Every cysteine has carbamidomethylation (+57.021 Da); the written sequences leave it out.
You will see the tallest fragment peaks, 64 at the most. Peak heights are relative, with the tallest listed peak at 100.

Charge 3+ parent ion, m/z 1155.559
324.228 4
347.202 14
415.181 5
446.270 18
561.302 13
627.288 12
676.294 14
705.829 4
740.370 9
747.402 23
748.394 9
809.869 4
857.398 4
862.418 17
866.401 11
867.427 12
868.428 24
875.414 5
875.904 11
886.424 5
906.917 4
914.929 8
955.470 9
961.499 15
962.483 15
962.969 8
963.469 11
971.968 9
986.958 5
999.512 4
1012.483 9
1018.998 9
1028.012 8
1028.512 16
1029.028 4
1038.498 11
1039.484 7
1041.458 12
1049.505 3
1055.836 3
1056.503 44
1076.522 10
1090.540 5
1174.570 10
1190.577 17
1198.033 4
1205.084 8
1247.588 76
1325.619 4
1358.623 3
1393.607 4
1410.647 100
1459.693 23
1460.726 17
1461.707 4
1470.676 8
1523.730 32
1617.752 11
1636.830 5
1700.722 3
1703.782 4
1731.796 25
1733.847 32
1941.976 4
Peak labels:
347.202,y3
446.270,y4
561.302,y5
747.402,y7
862.418,y8
961.499,y9
1076.522,y10
1190.577,y11
1247.588,y12
1410.647,y13
705.829,y13(2+)
1523.730,y14
1636.830,y15
1733.847,y16
867.427,y16(2+)
1205.084,y22(2+)
627.288,b6
740.370,b7
868.428,b8
955.470,b9
1056.503,b10
1470.676,b14
1617.752,b15
1731.796,b16
866.401,b16(2+)
914.929,b17(2+)
1028.012,b19(2+)
1393.607,y13-NH3
1038.498,b10-H2O
1039.484,b10-NH3
857.398,b16-H2O(2+)
962.969,b18-NH3(2+)
1018.998,b19-H2O(2+)
1028.512,a10
324.228,internal PLI
415.181,internal PSTE
676.294,internal PSTEFN
963.469,b18-NH3(2+) iso1
Peptide: GRPSNDLQSTPSTEFNPLIYGNDVDSVDVATR
Confidence: 99%
Alternatives: none close
PTMs: none
Calculated mass: 3463.6492 Da
Matched intensity: 78%
Cleavages seen: 20 of 31
Source protein: MAP kinase-activating death domain protein (MADD, Q8WXG6)
Protein's organism: Homo sapiens
Neutral mass: 3463.655 Da
Residues whose order the peaks leave open: G1-D6, P11-E14, S26-V27, A30-R32

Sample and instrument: The sample originates from Homo sapiens. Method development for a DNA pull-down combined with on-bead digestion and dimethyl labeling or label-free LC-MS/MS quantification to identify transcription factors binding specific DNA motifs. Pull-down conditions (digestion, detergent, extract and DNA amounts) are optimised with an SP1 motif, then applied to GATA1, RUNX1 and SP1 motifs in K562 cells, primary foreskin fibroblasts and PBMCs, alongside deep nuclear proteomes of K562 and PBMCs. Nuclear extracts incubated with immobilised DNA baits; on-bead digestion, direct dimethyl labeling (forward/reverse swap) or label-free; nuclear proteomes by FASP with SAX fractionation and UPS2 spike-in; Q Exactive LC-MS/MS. Conditions of this sample: material: peripheral blood mononuclear cell nuclear extract; treatment: none (nuclear proteome); extract: nuclear extract, FASP digest; method: label-free, SAX fractionation; fraction: SAX pH 3. MS/MS fragmentation: HCD.